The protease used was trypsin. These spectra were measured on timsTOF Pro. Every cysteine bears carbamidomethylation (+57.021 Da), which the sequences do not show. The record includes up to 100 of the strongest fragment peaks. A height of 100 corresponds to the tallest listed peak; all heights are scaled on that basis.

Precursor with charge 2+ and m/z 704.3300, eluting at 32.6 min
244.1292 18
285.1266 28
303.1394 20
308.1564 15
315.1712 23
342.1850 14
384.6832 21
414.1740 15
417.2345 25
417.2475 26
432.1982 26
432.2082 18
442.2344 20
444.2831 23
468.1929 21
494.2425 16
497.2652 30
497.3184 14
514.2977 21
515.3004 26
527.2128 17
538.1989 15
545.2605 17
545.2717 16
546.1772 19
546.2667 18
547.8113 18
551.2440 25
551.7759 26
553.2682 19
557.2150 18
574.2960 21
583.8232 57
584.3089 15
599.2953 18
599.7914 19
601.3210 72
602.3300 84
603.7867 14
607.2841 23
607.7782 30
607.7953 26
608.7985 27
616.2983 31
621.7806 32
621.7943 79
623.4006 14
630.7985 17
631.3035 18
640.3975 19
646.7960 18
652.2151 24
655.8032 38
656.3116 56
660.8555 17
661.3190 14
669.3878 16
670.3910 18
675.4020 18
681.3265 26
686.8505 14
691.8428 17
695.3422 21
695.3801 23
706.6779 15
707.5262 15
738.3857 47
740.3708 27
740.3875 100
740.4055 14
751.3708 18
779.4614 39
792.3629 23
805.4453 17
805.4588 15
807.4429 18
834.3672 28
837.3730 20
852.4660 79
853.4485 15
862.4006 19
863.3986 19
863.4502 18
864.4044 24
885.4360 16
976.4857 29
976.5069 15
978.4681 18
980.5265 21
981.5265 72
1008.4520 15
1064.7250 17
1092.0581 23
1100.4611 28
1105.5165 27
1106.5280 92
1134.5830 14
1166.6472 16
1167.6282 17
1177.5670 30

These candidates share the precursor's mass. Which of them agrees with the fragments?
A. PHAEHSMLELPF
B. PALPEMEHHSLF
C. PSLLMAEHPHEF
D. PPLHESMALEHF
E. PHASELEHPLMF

The answer is D, PPLHESMALEHF.

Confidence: 0.99
What each peak is:
303.1394 y2
545.2717 y4
616.2983 y5
834.3672 y7
1100.4611 y9
607.2841 y10^2+
655.8032 y11^2+
574.2960 b5
661.3190 b6
792.3629 b7
863.3986 b8
432.2082 b8^2+
976.4857 b9
1105.5165 b10
553.2682 b10^2+
621.7943 b11^2+
414.1740 y3-H2O
646.7960 y11-H2O^2+
695.3422 parent-H2O^2+